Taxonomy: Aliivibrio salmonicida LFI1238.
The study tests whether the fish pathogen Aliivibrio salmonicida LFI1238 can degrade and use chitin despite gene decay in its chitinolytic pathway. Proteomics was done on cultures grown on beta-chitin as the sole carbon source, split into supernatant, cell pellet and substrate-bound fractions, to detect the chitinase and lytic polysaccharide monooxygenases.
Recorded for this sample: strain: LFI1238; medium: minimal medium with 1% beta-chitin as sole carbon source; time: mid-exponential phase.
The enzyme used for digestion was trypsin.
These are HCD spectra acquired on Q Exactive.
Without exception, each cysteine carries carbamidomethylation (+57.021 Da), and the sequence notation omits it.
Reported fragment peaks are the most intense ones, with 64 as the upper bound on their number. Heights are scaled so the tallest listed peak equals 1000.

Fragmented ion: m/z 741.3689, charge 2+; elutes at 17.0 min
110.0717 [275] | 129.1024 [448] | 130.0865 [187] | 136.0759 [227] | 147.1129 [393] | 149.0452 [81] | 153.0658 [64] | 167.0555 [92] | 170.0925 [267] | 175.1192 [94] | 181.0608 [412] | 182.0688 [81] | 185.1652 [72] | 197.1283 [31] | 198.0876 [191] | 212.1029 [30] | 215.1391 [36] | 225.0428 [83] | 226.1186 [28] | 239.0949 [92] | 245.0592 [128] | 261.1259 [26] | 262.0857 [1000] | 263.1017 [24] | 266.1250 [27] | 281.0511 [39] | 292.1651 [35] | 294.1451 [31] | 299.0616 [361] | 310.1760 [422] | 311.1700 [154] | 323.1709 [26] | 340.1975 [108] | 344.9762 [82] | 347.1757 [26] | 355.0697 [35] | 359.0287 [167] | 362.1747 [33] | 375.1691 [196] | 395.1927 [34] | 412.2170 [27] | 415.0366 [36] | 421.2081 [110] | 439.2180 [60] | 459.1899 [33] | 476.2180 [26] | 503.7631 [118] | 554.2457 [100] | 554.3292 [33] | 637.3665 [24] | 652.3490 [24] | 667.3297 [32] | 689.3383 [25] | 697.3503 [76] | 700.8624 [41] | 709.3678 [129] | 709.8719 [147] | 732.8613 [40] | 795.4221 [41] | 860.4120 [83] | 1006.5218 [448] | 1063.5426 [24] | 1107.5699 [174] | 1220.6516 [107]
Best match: NM[+15.9949]LTPNKIDEYK
Certainty: 99%
Alternatives: -
Modified residues: oxidation on M2
Intensity explained: 66%
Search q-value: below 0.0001
Protein: Cell division protein ZipA (zipA, B6EJQ7)
Taxon: Aliivibrio salmonicida
Residues whose order the peaks leave open: N1-M2, P5-N6
Matched peaks:
129.10	y_1-H2O
130.09	y_1-NH3
136.08	imm. Y
147.11	y_1
197.13	int(LT-H2O)
198.09	b_2-CH4SO
212.10	int(PN)
215.14	int(LT)
245.06	b_2-NH3
261.13	int(M[+15.9949]L)
262.09	b_2
292.17	y_2-H2O
310.18	y_2
311.17	b_3-CH4SO
340.20	int(PNK)
347.18	a_3
362.17	int(M[+15.9949]LT)
375.17	b_3
412.22	b_4-CH4SO
421.21	y_3-H2O
439.22	y_3
459.19	b_4-NH3
476.22	b_4
503.76	y_8 2+
554.25	y_4
667.33	y_5
697.35	int(PNKIDE)
709.37	precursor-CH4SO 2+
709.87	precursor-CH4SO 2+ isotope
732.86	precursor-NH3 2+
795.42	y_6
1006.52	y_8
1107.57	y_9
1220.65	y_10